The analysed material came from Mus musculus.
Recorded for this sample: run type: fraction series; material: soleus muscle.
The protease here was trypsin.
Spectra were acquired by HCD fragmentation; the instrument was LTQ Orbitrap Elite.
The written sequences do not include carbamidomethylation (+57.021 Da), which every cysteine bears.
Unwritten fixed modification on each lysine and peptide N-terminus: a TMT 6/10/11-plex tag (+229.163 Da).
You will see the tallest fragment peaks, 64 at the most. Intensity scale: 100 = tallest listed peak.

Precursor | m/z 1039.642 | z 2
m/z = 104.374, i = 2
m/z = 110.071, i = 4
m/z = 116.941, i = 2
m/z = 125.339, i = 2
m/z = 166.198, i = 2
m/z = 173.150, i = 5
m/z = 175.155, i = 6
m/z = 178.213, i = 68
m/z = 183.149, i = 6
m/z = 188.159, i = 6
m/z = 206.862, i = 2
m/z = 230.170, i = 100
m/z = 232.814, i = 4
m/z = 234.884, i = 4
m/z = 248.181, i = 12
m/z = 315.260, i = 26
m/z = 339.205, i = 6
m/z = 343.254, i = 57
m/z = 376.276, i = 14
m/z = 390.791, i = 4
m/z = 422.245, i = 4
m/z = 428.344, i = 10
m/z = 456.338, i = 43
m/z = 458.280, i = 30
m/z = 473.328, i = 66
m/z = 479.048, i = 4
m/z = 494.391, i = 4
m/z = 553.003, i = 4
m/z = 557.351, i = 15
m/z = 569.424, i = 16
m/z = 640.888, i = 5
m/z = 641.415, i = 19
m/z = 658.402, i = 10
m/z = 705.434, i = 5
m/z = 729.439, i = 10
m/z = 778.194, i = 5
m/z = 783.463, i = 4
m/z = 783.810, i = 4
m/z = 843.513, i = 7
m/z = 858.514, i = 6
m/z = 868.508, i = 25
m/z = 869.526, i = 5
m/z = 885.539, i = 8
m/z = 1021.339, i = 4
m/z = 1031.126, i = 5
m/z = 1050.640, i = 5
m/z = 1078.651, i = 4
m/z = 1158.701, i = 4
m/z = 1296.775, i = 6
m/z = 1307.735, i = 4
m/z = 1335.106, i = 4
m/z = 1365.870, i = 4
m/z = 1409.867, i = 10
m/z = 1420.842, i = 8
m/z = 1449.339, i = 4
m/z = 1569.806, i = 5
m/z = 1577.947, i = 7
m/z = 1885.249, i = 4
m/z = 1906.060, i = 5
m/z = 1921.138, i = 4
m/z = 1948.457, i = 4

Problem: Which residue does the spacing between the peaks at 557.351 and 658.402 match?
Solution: The separation is 101.051, consistent with threonine (T) at residue mass 101.048.

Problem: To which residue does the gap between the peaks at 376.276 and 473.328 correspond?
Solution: Difference 97.052, in line with proline (P) (residue mass 97.053).

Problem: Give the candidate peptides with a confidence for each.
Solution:
1. LDVTARPIQTLPAPK (prob. 0.99)

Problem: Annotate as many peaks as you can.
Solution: 230.170 [tag ion]; 315.260 [a1]; 339.205 [PIQ internal]; 343.254 [b1]; 376.276 [y1]; 458.280 [b2]; 473.328 [y2]; 557.351 [b3]; 641.415 [y4]; 658.402 [b4]; 729.439 [b5]; 868.508 [y14²⁺]; 885.539 [b6]; 1031.126 [p-NH3²⁺]; 1078.651 [b8-NH3]; 1307.735 [b10-NH3]; 1420.842 [b11-NH3]

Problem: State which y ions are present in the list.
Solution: y1, y2, y4 and y14.

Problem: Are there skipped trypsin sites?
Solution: No, none.